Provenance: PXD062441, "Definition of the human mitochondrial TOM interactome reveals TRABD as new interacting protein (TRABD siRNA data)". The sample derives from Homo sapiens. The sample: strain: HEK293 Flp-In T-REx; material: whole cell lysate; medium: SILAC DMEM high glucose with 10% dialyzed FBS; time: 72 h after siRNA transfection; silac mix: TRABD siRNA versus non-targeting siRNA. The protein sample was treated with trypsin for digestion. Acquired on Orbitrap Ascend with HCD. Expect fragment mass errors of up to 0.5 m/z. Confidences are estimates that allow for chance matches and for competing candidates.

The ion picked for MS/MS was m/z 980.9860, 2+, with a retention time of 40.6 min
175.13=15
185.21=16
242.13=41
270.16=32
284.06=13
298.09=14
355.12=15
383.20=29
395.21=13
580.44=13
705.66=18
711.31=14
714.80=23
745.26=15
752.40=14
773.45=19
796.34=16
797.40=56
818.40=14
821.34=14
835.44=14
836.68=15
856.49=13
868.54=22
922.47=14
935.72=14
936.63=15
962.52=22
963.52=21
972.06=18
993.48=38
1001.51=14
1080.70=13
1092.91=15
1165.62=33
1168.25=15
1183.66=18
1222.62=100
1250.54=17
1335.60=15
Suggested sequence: ASAEGPLLGPEAAPSGEGAGSK(+8.01)
Confidence in the match: 90%
Not ruled out: none in contention
PTMs: a heavy SILAC label on K22
Calculated monoisotopic mass: 1959.9629 Da
Share of listed intensity explained: 43%
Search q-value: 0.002
Protein match: Protein cholesin (CHLSN, Q9BRJ6)
Residues: 22-43
Protein's organism: Homo sapiens
Order not fixed by the main ion series: A1-G5, P6-L7, P10-A12, P14-G20, S21-K22
Peak annotations:
242.13 → y2
797.40 → y9
868.54 → y10
1165.62 → y13
1222.62 → y14
1335.60 → y15
773.45 → y17^2
796.34 → b9
922.47 → y11-17
936.63 → y21-18^2
711.31 → a8
972.06 → parent-18^2